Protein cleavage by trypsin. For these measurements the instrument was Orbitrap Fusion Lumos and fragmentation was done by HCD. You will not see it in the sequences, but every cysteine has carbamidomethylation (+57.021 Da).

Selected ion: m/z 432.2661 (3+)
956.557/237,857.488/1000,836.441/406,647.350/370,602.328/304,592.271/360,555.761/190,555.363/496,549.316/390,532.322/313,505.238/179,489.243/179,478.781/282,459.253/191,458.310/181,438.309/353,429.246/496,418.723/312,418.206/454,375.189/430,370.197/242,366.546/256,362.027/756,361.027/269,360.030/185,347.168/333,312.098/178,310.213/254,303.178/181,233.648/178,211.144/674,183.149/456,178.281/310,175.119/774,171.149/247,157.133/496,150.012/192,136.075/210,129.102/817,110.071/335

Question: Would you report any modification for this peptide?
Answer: No, none to report.

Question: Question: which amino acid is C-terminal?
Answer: Arginine (R).

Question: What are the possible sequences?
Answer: KPIVPLDTQKR
Estimated probability: 99%

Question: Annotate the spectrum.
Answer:
  175.12 y1
  211.14 b4-17(2+)
  310.21 internal-PIV
  429.25 y7(2+)
  438.31 b4
  478.78 y8(2+)
  532.32 y4
  647.35 y5
  857.49 y7
  956.56 y8

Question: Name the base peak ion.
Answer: It is y7 at m/z 857.488: the last 7 residues (PLDTQKR), charge 1+.

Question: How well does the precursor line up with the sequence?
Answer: Compared with the calculated m/z (432.2662), the error amounts to -0.3 ppm.

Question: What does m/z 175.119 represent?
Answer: The ion observed at m/z 175.119 is y1. It represents the last residue (R), charge 1+.